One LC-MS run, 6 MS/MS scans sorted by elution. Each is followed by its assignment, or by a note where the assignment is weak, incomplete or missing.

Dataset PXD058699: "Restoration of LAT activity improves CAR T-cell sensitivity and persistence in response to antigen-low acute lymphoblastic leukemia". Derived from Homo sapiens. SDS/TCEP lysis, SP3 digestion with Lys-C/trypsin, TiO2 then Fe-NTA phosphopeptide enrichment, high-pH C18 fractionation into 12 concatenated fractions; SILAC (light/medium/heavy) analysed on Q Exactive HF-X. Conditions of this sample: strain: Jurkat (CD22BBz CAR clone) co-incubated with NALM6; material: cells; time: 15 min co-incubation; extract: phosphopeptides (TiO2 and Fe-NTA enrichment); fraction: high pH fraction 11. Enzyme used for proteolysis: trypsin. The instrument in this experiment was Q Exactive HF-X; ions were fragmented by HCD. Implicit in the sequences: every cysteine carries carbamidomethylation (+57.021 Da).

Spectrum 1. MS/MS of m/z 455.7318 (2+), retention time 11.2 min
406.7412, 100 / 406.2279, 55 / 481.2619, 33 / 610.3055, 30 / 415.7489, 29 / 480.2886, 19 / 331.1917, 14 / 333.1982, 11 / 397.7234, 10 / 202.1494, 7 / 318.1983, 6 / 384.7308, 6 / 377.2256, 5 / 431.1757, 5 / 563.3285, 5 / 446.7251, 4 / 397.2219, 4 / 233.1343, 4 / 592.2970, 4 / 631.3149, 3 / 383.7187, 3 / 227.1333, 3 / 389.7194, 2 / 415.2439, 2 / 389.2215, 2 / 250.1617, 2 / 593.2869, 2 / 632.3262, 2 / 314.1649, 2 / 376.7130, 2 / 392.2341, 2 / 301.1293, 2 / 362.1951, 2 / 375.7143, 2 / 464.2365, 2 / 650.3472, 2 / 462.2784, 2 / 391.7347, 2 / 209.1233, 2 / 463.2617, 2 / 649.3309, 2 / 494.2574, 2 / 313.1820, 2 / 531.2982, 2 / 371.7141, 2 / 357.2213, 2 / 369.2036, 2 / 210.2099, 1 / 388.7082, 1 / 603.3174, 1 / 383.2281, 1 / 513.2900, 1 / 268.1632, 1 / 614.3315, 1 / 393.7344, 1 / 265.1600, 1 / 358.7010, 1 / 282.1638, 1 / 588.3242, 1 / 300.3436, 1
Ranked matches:
  SR[Label:13C(6)]T[Phospho]PTTR[Label:13C(6)] (confidence 99%)
Calculated mass: 909.4472 Da; Order not fixed by the main ion series: S1-R2, T5-R7
Marked peaks:
- b2-NH3, 233.1343
- b2, 250.1617
- y2-NH3, 265.1600
- y5-H3PO4++, 282.1638
- b3-H3PO4, 333.1982
- y3, 383.2281
- precursor-H3PO4++, 406.7412
- b3, 431.1757
- precursor-H2O++, 446.7251
- y4-H2O, 462.2784
- y4-NH3, 463.2617
- y4, 480.2886
- b5-H3PO4, 531.2982
- y5-H3PO4, 563.3285

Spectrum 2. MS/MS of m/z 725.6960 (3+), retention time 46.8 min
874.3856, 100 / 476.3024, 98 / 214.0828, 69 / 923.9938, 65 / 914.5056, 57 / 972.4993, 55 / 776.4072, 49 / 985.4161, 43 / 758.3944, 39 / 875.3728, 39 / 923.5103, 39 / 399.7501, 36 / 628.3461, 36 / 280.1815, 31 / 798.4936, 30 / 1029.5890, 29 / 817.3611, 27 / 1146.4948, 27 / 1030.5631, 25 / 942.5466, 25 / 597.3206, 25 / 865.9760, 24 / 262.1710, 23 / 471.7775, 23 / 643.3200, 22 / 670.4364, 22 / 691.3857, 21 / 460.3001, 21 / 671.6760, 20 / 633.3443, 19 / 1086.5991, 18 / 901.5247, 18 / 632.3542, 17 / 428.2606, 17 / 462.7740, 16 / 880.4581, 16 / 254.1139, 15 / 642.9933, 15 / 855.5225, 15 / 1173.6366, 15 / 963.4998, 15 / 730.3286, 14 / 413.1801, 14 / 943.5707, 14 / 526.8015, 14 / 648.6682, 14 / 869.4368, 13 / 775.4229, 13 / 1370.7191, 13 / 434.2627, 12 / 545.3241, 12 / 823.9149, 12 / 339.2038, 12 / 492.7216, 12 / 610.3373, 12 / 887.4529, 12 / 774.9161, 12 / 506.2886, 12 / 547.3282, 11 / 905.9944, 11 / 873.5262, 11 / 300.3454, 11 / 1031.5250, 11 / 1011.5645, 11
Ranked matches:
  GSSPSIR[Label:13C(6)]PIQGSQGSSS[Phospho]PVEK[Label:2H(4)] (confidence 90%)
  GSSPSIR[Label:13C(6)]PIQGSQGSS[Phospho]SPVEK[Label:2H(4)] (confidence 5%)
Calculated mass: 2174.0614 Da; Order not fixed by the main ion series: G1-S3, P4-S5, P8-I9, S16-S17, P18-V19, E20-K21
Marked peaks (top candidate):
- b3-H2O, 214.0828
- y2-H2O, 262.1710
- y2, 280.1815
- internal PIQ, 339.2038
- internal PSIR[Label:13C(6)], 460.3001
- y4, 476.3024
- y9-H2O++, 492.7216
- b10-H2O++, 506.2886
- y5-H3PO4, 545.3241
- y6-H3PO4, 632.3542
- y18+++, 648.6682
- internal PSIR[Label:13C(6)]PI, 670.4364
- b7, 691.3857
- y6, 730.3286
- y15-H3PO4++, 774.9161
- y15-H3PO4++ isotope, 775.4229
- y8-H3PO4, 776.4072
- y7, 817.3611
- y15++, 823.9149
- a9, 873.5262
- y8, 874.3856
- y16++, 880.4581
- b9, 901.5247
- y18-H3PO4++, 923.5103
- y18-H2O++, 963.4998
- y18++, 972.4993
- y9-NH3, 985.4161
- b10-H2O, 1011.5645
- b10, 1029.5890
- b11, 1086.5991
- y11, 1146.4948
- b12, 1173.6366

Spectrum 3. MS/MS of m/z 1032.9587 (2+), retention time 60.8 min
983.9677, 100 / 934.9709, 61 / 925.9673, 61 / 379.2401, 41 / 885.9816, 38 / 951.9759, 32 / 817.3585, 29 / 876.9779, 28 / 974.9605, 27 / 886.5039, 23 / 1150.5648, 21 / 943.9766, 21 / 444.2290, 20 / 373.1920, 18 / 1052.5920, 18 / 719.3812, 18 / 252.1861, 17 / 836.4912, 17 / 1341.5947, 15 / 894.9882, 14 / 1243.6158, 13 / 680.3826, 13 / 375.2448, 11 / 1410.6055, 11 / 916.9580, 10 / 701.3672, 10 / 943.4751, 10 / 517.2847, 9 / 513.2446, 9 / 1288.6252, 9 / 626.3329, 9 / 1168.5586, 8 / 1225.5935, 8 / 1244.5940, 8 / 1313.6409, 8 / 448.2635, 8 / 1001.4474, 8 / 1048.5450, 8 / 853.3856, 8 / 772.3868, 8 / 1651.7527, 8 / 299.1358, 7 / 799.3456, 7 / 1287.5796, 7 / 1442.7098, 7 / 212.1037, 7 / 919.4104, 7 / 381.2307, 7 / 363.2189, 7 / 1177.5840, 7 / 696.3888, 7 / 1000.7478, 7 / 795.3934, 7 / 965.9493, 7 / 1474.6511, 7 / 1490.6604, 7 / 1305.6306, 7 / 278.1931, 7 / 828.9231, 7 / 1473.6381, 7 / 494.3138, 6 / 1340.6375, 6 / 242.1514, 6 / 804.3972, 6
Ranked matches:
  YM[Oxidation]LTHQELAS[Phospho]DGEIETK[Label:2H(4)] (confidence 99%)
Calculated mass: 2063.9061 Da; Order not fixed by the main ion series: Y1-E7, L8-S10, G12-E13, T16-K17
Marked peaks:
- y2, 252.1861
- y3-H2O, 363.2189
- y3, 381.2307
- y4, 494.3138
- y6, 680.3826
- y14-H3PO4++, 772.3868
- y7, 795.3934
- y15-H3PO4++, 828.9231
- b7, 919.4104
- precursor-H3PO4++, 983.9677
- y10-H3PO4, 1048.5450
- y11-H3PO4, 1177.5840
- b11-H3PO4, 1287.5796
- y12-H3PO4, 1305.6306
- y13-H3PO4, 1442.7098
- b13-H3PO4, 1473.6381
- b13-H3PO4 isotope, 1474.6511

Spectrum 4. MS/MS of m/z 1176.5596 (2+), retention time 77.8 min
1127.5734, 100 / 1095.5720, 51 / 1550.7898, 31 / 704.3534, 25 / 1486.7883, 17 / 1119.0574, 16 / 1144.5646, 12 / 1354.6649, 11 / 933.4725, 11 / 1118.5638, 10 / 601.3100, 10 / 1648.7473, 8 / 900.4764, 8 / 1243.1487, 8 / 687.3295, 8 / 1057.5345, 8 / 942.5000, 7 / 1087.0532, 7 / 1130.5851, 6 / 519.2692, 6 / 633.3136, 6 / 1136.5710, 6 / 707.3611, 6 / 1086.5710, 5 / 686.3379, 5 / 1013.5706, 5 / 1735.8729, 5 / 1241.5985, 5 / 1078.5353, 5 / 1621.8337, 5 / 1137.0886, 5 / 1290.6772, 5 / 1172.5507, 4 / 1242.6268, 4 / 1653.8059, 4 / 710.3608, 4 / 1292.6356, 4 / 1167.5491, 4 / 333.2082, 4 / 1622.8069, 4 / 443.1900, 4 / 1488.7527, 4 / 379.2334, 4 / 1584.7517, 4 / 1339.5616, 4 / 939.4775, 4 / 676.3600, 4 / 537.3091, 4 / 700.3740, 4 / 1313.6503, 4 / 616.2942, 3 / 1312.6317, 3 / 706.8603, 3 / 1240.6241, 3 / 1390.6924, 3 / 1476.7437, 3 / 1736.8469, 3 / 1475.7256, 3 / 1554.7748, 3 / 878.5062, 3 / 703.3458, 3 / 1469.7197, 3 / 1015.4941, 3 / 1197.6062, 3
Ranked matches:
  K[Label:2H(4)]EAGENAPVLS[Phospho]DDELVSM[Oxidation]SVR[Label:13C(6)] (confidence 99%)
Calculated mass: 2351.0961 Da; Order not fixed by the main ion series: K1-A3, G4-E5, P8-V9, E14-L15, S17-R21
Marked peaks:
- b3, 333.2082
- b5, 519.2692
- y5-CH4SO, 537.3091
- y5, 601.3100
- b6-NH3, 616.2942
- b6, 633.3136
- a7, 676.3600
- b7-H2O, 686.3379
- b7-NH3, 687.3295
- y6, 700.3740
- b7, 704.3534
- y8-CH4SO, 878.5062
- b9, 900.4764
- y8, 942.5000
- b10, 1013.5706
- y9, 1057.5345
- precursor-H3PO4++, 1127.5734
- precursor-CH4SO++, 1144.5646
- precursor-H2O++, 1167.5491
- y10, 1172.5507
- b12-H3PO4, 1197.6062
- y11-H3PO4, 1241.5985
- b13-H3PO4, 1312.6317
- y11, 1339.5616
- y12-H3PO4, 1354.6649
- y14-H3PO4, 1550.7898
- b15-H3PO4, 1554.7748
- y15-H3PO4, 1621.8337
- y14, 1648.7473
- b16-H3PO4, 1653.8059
- y16-H3PO4, 1735.8729

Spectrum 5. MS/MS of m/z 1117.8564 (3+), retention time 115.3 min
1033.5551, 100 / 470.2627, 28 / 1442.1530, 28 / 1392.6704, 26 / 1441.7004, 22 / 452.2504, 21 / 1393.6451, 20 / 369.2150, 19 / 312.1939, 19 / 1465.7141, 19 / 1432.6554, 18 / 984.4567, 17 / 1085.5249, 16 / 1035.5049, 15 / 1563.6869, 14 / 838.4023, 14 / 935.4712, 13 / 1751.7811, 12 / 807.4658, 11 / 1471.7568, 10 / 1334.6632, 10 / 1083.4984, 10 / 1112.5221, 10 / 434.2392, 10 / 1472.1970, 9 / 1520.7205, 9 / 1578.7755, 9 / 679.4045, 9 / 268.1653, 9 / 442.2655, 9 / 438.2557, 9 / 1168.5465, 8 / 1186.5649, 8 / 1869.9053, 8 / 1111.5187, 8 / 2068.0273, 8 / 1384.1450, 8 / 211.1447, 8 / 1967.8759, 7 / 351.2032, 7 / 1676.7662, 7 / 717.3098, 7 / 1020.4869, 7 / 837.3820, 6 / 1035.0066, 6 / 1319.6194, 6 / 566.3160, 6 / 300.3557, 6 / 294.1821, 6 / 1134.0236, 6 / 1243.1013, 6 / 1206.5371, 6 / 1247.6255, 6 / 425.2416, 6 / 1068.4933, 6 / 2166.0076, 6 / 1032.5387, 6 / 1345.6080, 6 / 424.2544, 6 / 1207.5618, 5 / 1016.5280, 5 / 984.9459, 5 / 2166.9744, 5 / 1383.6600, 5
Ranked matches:
  TPIGTPAMNMATPTPGHIMSMT[Phospho]PEQLQAWR[Label:13C(6)] (confidence 98%)
Calculated mass: 3350.5417 Da; Order not fixed by the main ion series: T1-I3, P6-A11, P13-T14, P15-H17, M21-T22, P23-E24, A28-R30
Marked peaks:
- internal PI, 211.1447
- internal PIG, 268.1653
- b3-H2O, 294.1821
- b3, 312.1939
- b4-H2O, 351.2032
- b4, 369.2150
- y3, 438.2557
- a5, 442.2655
- b5-H2O, 452.2504
- b5, 470.2627
- y4, 566.3160
- y5, 679.4045
- y6, 807.4658
- b17++, 838.4023
- y16-H3PO4++, 935.4712
- y16++, 984.4567
- y8-NH3, 1016.5280
- y8, 1033.5551
- b11-NH3, 1068.4933
- y18++, 1083.4984
- b11, 1085.5249
- y19++, 1134.0236
- b12-H2O, 1168.5465
- b12, 1186.5649
- y22-H3PO4++, 1243.1013
- y10-H3PO4, 1247.6255
- y11-H3PO4, 1334.6632
- y10, 1345.6080
- y24-H2O++, 1384.1450
- y25-H3PO4++, 1392.6704
- b26++, 1393.6451
- y11, 1432.6554
- y12-H3PO4, 1465.7141
- b16-H2O, 1520.7205
- y12, 1563.6869
- y13-H3PO4, 1578.7755
- y13, 1676.7662
- y16-H3PO4, 1869.9053
- y16, 1967.8759
- y18-H3PO4, 2068.0273
- y18, 2166.0076

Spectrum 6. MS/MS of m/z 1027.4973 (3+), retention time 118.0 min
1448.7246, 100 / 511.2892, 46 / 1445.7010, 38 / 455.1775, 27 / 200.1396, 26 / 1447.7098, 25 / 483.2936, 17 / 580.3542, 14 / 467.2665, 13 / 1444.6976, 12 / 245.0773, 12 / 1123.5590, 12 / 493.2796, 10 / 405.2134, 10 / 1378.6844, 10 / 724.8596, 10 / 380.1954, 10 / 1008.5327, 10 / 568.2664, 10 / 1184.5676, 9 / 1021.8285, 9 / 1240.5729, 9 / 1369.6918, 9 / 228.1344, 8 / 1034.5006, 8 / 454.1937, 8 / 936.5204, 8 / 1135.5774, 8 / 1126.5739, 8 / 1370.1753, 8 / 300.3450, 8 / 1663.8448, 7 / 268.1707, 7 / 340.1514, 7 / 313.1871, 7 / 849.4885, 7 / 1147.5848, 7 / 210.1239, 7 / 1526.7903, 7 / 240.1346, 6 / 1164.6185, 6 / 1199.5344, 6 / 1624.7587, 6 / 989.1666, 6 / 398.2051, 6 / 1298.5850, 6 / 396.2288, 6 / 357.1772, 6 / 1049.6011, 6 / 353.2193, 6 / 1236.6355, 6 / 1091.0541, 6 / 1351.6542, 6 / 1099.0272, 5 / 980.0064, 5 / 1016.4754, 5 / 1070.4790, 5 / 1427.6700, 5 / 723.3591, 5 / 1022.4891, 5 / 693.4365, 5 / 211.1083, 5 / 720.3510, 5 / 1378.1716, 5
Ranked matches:
  QVEDLQATFSSIHSFQDLSSS[Phospho]ILAQSR[Label:13C(6)] (confidence 45%)
  QVEDLQATFSSIHSFQDLSS[Phospho]SILAQSR[Label:13C(6)] (confidence 45%)
  QVEDLQATFSSIHSFQDLS[Phospho]SSILAQSR[Label:13C(6)] (confidence 5%)
Marked peaks (top candidate):
- a2, 200.1396
- b2-H2O, 210.1239
- b2-NH3, 211.1083
- b2, 228.1344
- y2, 268.1707
- internal LQA, 313.1871
- b3-NH3, 340.1514
- b3, 357.1772
- y3, 396.2288
- b4-H2O, 454.1937
- b4-NH3, 455.1775
- y4, 467.2665
- b5-NH3, 568.2664
- y5, 580.3542
- y6, 693.4365
- b13-NH3++, 720.3510
- y8-H3PO4, 849.4885
- y9-H3PO4, 936.5204
- y9-H2O, 1016.4754
- precursor-NH3+++, 1021.8285
- y9, 1034.5006
- y10-H3PO4, 1049.6011
- y21-H3PO4++, 1135.5774
- y10, 1147.5848
- y11-H3PO4, 1164.6185
- y21++, 1184.5676
- y25-H3PO4++, 1378.1716
- y25-H3PO4++ isotope, 1378.6844
- y14-H3PO4, 1526.7903
- y14, 1624.7587
- y15-H3PO4, 1663.8448